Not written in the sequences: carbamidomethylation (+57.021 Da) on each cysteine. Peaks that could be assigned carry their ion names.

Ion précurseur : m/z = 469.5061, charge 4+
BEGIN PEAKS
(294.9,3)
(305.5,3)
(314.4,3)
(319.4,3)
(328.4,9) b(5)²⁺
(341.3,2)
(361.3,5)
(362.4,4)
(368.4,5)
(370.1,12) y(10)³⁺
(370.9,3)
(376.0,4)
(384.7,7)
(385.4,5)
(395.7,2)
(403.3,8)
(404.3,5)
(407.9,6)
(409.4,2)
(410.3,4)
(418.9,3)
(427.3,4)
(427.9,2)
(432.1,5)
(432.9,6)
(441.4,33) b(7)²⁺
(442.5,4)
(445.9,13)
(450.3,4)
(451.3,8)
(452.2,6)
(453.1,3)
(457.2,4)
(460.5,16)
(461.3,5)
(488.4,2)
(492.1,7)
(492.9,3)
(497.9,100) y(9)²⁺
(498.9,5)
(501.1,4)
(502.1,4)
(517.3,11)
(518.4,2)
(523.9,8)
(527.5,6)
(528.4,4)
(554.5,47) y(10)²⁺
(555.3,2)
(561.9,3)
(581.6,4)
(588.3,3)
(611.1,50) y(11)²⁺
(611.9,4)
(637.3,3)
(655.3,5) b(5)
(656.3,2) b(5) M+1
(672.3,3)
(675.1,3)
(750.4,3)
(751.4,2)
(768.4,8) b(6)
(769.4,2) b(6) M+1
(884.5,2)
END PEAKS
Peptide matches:
1. EHFIQLLGFDKTDLAK (confidence 0.99)
PTMs: none | Formula: C87H135N21O25 | Explained intensity: 52% | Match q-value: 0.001 | Observed mass: 1873.995 Da | Order not fixed by the main ion series: E1-Q5, G8-K16

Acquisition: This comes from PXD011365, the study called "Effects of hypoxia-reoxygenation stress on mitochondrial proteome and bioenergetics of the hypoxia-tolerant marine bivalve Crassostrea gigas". Sample origin: Magallana gigas. Recorded for this sample: material: gill mitochondria; extract: phosphoprotein-enriched mitochondrial proteins. Protease used: trypsin. The fragment scans are low resolution (about ±0.5 m/z).